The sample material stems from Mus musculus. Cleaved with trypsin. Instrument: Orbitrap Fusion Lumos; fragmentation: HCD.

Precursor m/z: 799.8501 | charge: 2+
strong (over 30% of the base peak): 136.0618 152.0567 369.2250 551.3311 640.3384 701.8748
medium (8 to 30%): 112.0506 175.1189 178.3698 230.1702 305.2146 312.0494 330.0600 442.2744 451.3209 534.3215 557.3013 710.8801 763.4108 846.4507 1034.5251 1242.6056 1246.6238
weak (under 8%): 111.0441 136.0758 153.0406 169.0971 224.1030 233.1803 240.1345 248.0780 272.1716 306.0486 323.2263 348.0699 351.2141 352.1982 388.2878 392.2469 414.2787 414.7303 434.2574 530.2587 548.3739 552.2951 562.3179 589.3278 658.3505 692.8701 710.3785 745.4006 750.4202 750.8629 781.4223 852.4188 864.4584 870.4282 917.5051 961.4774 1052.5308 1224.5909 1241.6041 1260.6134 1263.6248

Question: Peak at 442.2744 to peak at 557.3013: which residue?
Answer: Difference 115.0269, in line with aspartate (D) (residue mass 115.0269).

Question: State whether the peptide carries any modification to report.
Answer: Yes, the peptide is modified: a TMTpro tag on the N-terminus, phosphorylation on T3 and phosphorylation on S7.

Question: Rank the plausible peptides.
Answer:
* [+304.2071]-HDT[+79.9663]PDLS[+79.9663]PPR - 99%

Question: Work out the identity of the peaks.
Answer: 175.1189 y1, 272.1716 y2, 305.2146 tag ion, 351.2141 y3-H2O, 352.1982 y3-NH3, 369.2250 y3, 414.2787 a1, 442.2744 b1, 551.3311 y5-H3PO4, 557.3013 b2, 640.3384 b3-H3PO4, 750.8629 p-H3PO4 2+, 763.4108 y7-H3PO4, 852.4188 b5-H3PO4

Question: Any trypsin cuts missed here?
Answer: None present.

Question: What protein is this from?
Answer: BUD13 homolog (Bud13, Q8R149), residues 194 to 203.

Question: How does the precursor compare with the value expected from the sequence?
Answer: From the calculated m/z, 799.8504, an error of -0.4 ppm follows.